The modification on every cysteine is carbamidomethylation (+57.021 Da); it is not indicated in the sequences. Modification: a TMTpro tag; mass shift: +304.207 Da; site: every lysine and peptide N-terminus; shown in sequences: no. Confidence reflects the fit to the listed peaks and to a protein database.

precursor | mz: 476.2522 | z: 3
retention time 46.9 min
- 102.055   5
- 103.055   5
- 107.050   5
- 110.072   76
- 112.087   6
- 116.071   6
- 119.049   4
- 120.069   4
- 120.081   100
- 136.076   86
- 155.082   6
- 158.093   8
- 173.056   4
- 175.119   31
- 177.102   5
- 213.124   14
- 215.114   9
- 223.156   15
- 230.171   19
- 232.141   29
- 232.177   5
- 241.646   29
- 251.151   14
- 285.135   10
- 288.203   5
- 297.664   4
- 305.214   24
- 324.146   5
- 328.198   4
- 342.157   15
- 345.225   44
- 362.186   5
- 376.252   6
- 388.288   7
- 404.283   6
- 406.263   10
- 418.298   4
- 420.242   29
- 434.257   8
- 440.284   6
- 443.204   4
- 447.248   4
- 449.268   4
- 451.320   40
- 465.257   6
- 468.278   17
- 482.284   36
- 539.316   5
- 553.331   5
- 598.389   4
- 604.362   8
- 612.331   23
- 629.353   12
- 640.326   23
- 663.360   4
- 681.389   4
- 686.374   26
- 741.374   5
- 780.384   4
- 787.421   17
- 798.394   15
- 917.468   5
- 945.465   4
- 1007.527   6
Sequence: DGYTGFHIGR
Reliability: 0.99
Modifications: only the fixed ones | Cleavages seen: 8 of 9 | Residues whose order the peaks leave open: G2-Y3
Ions assigned: [(120.08, "F immonium"), (136.08, "Y immonium"), (110.07, "H immonium"), (345.23, "y3"), (482.28, "y4"), (175.12, "y1"), (241.65, "y4²⁺"), (232.14, "y2"), (420.24, "b1"), (686.37, "y6"), (305.21, "whole tag"), (612.33, "a3"), (640.33, "b3"), (787.42, "y7"), (223.16, "internal-HI-CO"), (798.39, "b5"), (342.16, "internal-GFH"), (251.15, "internal-HI"), (629.35, "y5"), (285.14, "internal-FH"), (215.11, "y2-NH3"), (158.09, "y1-NH3"), (465.26, "y4-NH3"), (112.09, "R-NH3 immonium"), (741.37, "b4"), (917.47, "a6"), (328.20, "y3-NH3"), (449.27, "a2"), (945.47, "b6"), (780.38, "b5-H2O"), (443.20, "internal-TGFH")]

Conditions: The sample material stems from Arabidopsis thaliana. Conditions of this sample: material: seedlings; medium: MS solid medium. The proteins were cleaved with trypsin. Acquisition: HCD on Q Exactive HF.